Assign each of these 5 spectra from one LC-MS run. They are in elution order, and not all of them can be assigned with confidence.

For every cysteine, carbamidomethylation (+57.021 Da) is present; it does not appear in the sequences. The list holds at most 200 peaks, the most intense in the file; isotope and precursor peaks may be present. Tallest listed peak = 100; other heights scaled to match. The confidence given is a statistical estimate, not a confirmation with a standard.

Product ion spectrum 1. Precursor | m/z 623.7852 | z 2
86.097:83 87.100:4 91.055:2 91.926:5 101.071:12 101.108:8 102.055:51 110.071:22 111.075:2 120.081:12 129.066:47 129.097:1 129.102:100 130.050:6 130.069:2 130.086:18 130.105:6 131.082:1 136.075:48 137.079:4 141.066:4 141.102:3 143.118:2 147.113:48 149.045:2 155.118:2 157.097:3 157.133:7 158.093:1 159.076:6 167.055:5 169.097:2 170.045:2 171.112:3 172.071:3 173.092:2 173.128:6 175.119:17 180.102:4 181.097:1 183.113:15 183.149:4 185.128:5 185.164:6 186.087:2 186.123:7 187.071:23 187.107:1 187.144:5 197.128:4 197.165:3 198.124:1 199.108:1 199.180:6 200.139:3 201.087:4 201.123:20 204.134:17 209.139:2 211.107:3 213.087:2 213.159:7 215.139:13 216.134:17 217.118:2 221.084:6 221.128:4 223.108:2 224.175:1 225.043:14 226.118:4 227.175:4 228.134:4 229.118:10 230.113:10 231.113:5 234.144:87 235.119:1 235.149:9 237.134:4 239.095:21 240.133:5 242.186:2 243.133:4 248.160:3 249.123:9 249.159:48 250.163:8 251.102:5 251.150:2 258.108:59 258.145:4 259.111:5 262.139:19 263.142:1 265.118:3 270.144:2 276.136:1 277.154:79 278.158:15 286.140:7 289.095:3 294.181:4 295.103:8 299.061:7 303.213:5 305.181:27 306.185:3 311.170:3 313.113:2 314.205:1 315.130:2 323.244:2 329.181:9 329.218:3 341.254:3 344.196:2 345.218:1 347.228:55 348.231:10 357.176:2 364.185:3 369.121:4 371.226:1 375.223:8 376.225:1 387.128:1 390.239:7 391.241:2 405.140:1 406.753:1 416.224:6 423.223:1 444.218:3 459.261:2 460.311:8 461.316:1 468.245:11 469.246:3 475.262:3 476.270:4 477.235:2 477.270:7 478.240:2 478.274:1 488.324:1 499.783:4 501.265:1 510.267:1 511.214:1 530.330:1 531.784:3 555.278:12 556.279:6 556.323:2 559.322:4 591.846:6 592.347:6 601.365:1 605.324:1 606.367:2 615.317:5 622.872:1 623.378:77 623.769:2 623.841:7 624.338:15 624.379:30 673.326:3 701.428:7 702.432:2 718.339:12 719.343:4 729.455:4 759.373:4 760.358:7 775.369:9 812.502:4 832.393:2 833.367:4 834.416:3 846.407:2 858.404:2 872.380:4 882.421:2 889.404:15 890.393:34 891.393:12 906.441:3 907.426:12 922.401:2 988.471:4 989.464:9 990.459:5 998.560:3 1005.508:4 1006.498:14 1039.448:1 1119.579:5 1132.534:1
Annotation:
147.11	y1
204.13	y2
305.18	y3
468.25	y4
555.28	y5
718.34	y6
833.37	y7
890.39	y8
989.46	y9
129.07	b2
258.11	b3
357.18	b4
129.10	y1-H2O
130.09	y1-NH3
186.12	y2-H2O
187.11	y2-NH3
872.38	y8-H2O
511.21	b6-H2O
101.07	a2
230.11	a3
329.18	a4
286.14	int. GEV
101.11	Imm-K
102.06	Imm-E
136.08	Imm-Y
137.08	Imm-Y iso1
259.11	b3 iso1
306.19	y3 iso1
469.25	y4 iso1
556.28	y5 iso1
719.34	y6 iso1
891.39	y8 iso1
990.46	y9 iso1
Candidates:
1. AGEVGN(+0.98)YSYTGK, almost certain
Bond coverage: 10 of 11; Order taken from the database: A1-G2

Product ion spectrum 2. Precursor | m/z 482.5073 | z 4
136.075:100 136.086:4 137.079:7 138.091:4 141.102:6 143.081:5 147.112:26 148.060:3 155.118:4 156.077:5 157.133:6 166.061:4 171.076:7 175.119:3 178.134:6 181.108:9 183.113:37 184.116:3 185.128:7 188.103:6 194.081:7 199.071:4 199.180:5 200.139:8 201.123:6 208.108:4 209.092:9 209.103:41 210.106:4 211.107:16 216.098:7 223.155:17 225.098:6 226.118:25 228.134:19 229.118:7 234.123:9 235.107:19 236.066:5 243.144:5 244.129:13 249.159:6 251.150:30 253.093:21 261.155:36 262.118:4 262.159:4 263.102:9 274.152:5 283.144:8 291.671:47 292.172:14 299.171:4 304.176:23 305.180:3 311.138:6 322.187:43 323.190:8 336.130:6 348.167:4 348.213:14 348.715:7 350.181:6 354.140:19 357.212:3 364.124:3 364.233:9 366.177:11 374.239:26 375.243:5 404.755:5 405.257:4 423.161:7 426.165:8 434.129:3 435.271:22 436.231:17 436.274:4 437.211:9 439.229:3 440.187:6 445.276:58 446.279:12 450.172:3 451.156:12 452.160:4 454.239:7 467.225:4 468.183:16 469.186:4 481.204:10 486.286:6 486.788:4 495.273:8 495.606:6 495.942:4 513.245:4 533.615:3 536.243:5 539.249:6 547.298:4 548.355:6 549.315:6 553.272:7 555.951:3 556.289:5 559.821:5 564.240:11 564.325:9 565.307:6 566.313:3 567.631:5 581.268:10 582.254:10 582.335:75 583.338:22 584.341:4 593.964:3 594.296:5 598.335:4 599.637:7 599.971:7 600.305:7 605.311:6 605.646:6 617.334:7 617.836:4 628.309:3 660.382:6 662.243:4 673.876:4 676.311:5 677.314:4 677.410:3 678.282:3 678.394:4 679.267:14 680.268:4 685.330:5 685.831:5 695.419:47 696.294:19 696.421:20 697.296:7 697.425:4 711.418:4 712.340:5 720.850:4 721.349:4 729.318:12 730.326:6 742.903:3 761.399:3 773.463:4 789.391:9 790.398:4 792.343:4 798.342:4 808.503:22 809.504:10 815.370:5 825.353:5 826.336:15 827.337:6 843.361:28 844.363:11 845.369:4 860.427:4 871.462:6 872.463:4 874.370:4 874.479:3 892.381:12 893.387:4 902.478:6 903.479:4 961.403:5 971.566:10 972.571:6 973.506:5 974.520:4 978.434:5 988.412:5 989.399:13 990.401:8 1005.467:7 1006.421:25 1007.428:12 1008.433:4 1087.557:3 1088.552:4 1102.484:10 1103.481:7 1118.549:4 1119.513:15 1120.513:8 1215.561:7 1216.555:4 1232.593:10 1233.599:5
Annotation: no ion series assigned
Candidates: unknown

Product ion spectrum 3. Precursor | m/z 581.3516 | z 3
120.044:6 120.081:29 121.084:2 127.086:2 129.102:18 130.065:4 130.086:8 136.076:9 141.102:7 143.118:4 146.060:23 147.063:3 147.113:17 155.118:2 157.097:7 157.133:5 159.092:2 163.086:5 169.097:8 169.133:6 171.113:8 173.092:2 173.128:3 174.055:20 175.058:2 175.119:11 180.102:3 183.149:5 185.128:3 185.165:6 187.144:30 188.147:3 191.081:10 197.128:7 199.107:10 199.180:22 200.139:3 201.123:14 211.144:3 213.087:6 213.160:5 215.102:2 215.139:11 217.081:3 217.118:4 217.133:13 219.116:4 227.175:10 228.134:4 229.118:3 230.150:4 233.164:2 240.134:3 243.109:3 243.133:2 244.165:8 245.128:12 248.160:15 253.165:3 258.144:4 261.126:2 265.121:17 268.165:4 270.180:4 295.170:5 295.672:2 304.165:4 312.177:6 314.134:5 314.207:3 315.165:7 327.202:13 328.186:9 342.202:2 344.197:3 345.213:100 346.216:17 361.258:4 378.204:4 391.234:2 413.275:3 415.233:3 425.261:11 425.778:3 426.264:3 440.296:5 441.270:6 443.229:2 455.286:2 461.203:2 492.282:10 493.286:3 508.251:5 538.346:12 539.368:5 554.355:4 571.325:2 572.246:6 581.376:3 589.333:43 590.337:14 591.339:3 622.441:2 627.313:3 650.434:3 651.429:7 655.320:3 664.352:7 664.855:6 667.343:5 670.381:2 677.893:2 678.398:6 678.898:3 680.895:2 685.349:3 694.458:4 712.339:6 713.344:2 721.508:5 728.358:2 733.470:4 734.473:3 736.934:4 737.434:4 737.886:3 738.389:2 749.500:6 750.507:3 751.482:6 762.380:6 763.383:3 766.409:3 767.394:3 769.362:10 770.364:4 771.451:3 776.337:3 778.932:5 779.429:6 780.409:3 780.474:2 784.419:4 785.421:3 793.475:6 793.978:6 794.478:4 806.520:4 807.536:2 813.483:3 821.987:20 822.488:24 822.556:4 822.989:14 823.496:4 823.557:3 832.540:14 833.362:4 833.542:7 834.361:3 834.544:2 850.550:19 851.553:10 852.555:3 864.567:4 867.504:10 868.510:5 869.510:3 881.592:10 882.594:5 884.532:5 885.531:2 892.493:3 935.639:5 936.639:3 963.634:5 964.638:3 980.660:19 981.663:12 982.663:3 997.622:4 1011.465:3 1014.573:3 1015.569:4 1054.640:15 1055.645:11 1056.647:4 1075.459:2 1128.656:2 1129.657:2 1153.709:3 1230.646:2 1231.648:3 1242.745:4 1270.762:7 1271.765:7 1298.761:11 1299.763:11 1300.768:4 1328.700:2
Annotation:
147.11	y1
248.16	y2
345.21	y3
492.28	y4
589.33	y5
295.17	y5++
892.49	y7
736.93	y12++
793.48	y13++
821.99	y14++
157.10	b2
270.18	b3
539.37	b5
749.50	b7
850.55	b8
425.78	b8++
963.63	b9
1153.71	b10
130.09	y1-NH3
230.15	y2-H2O
327.20	y3-H2O
328.19	y3-NH3
571.33	y5-H2O
762.38	y6-NH3
832.54	b8-H2O
129.10	a2
721.51	a7
822.56	a8
935.64	a9
440.30	int. GLIR
443.23	int. PFPT
120.08	Imm-F
159.09	Imm-W
121.08	Imm-F iso1
295.67	y5++ iso1
346.22	y3 iso1
493.29	y4 iso1
590.34	y5 iso1
591.34	y5 iso2
737.43	y12++ iso1
750.51	b7 iso1
763.38	y6-NH3 iso1
793.98	y13++ iso1
794.48	y13++ iso2
822.49	y14++ iso1
822.99	y14++ iso2
823.50	y14++ iso3
823.56	a8 iso1
833.54	b8-H2O iso1
834.54	b8-H2O iso2
851.55	b8 iso1
852.56	b8 iso2
936.64	a9 iso1
964.64	b9 iso1
Candidates:
1. VGLIRPITLW(+3.99)PFPTK, highly likely
Bond coverage: 12 of 14; Order taken from the database: I4-R5, P6-I7

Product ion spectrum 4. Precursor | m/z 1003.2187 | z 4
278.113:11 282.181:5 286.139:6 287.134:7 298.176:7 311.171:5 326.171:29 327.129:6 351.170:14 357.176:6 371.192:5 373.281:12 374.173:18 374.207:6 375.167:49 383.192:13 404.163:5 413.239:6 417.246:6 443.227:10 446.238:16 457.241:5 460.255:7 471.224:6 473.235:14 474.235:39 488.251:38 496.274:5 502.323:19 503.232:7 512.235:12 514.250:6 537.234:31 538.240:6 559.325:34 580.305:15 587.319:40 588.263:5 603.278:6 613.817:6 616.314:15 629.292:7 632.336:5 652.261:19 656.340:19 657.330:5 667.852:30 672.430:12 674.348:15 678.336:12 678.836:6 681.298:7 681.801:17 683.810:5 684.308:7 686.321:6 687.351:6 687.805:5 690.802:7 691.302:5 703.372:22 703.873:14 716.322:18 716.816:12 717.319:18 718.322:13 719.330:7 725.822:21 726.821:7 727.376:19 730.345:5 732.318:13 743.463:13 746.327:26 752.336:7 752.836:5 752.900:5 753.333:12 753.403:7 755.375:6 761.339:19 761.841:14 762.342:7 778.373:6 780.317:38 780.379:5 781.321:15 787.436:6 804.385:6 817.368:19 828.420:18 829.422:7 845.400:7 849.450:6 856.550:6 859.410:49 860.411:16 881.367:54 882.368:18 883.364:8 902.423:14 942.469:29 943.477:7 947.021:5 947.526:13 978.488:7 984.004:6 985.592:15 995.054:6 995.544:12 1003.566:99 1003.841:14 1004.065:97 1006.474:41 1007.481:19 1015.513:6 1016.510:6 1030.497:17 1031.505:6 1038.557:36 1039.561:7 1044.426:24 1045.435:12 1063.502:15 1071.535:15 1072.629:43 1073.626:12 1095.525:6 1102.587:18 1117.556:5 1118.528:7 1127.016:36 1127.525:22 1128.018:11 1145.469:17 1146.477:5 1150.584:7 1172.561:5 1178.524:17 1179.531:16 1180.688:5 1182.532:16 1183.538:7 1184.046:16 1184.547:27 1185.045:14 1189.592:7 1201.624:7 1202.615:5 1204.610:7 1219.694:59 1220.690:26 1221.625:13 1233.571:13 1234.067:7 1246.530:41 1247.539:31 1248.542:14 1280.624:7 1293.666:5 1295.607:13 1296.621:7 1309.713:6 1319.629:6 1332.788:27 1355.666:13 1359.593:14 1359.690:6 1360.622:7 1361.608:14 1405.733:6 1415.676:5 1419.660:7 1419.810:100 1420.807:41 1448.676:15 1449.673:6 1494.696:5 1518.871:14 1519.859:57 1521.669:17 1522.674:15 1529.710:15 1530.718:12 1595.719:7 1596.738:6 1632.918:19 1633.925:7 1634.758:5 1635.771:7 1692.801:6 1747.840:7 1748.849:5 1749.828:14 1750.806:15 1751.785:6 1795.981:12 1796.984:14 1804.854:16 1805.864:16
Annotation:
351.17	y3
537.23	y5
652.26	y6
780.32	y8
881.37	y9
1044.43	y10
1145.47	y11
1246.53	y12
1359.59	y13
1529.71	y15
1415.68	y29++
746.33	b6
859.41	b7
1006.47	b8
1063.50	b9
1178.52	b10
725.82	b14++
1521.67	b15
761.34	b15++
1634.76	b16
1747.84	b17
1804.85	b18
473.24	y5-CH4SO
588.26	y6-CH4SO
716.32	y8-CH4SO
817.37	y9-CH4SO
1182.53	y12-CH4SO
1295.61	y13-CH4SO
1361.61	b13-H2O
681.30	b13-H2O++
752.34	b15-H2O++
942.47	b19-H2O++
978.49	a8
278.11	int. GYG
287.13	int. SGAA
326.17	int. PVE
383.19	int. GPVE
417.25	int. VLFG
474.24	int. TCVL
512.24	int. PVEEG
538.24	y5 iso1
681.80	b13-H2O++ iso1
752.84	b15-H2O++ iso1
753.33	b15-H2O++ iso2
761.84	b15++ iso1
762.34	b15++ iso2
781.32	y8 iso1
860.41	b7 iso1
882.37	y9 iso1
883.36	y9 iso2
1007.48	b8 iso1
1045.44	y10 iso1
1146.48	y11 iso1
1179.53	b10 iso1
1183.54	y12-CH4SO iso1
1184.55	y12-CH4SO iso2
1247.54	y12 iso1
1248.54	y12 iso2
1296.62	y13-CH4SO iso1
1522.67	b15 iso1
1530.72	y15 iso1
1635.77	b16 iso1
1748.85	b17 iso1
1805.86	b18 iso1
Candidates:
1. DRNTCVLFGDGSGAALLGPVEEGYGIITTYTGADGEM(+15.99)GK selected as M+2, almost certain
Bond coverage: 20 of 38; Order taken from the database: D1-V6, G11-A14, P19-Y24, G25-I26, G32-A33, G35-E36, M37-K39

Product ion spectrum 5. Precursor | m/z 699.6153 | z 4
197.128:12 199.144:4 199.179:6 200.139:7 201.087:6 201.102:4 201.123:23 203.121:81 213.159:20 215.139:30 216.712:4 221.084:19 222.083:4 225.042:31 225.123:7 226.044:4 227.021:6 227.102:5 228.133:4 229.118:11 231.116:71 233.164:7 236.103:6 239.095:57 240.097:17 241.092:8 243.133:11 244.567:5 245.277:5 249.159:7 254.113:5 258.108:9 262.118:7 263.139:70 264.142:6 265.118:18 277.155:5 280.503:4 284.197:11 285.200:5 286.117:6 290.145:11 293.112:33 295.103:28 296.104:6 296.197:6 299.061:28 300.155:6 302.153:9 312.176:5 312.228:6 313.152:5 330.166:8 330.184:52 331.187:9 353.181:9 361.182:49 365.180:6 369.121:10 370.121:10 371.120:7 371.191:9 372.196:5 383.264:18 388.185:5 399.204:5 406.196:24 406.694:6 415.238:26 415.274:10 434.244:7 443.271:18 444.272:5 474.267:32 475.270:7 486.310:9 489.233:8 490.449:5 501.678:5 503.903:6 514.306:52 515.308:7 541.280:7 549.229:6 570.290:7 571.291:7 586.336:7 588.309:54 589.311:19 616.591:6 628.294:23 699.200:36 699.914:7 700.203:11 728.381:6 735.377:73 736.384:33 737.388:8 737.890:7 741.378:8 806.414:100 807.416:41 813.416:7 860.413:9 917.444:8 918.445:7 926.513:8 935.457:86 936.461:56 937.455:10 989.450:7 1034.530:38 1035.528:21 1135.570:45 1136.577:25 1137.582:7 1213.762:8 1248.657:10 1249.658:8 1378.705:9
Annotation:
290.15	y2
361.18	y3
474.27	y4
588.31	y5
735.38	y6
806.41	y7
935.46	y8
1034.53	y9
1135.57	y10
1248.66	y11
231.12	b2
330.18	b3
443.27	b4
514.31	b5
917.44	y8-H2O
312.18	b3-H2O
203.12	a2
415.27	a4
486.31	a5
197.13	int. LT-H2O
199.14	int. VV
200.14	int. VQ-CO
201.09	int. EA
201.12	int. TV
213.16	int. VL
215.14	int. LT
225.12	int. EL-H2O
228.13	int. VQ
229.12	int. VE
240.10	int. QE-H2O
243.13	int. EL
249.16	int. LY-CO
258.11	int. QE
262.12	int. FN
265.12	int. YE-CO
277.16	int. LY
284.20	int. VLA
293.11	int. YE
300.16	int. VEA
312.23	int. VVL
330.17	int. TVE
353.18	int. QEL-H2O
371.19	int. QEL
383.26	int. VVLA
388.19	int. ELY-H2O
406.20	int. ELY
628.29	int. PSSVQE
331.19	b3 iso1
372.20	int. QEL iso1
444.27	b4 iso1
475.27	y4 iso1
515.31	b5 iso1
589.31	y5 iso1
736.38	y6 iso1
737.39	y6 iso2
807.42	y7 iso1
918.45	y8-H2O iso1
936.46	y8 iso1
1035.53	y9 iso1
1136.58	y10 iso1
1137.58	y10 iso2
1249.66	y11 iso1
Candidates:
1. MVVLAPSSVQELYELTVEAFNIADR selected as M+1, almost certain
Bond coverage: 14 of 24; Order taken from the database: M1-V2, P6-E14, D24-R25

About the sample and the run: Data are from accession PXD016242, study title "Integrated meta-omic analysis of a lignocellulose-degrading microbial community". Sample conditions: organism: SEM1b microbial consortium (Ruminiclostridium thermocellum, Coprothermobacter proteolyticus, Methanothermobacter thermautotrophicus and others); material: cells from culture; medium: spruce cellulose medium; time: 13 h. Enzyme: trypsin. The peptide ions were fragmented by HCD; the mass spectrometer was Q Exactive.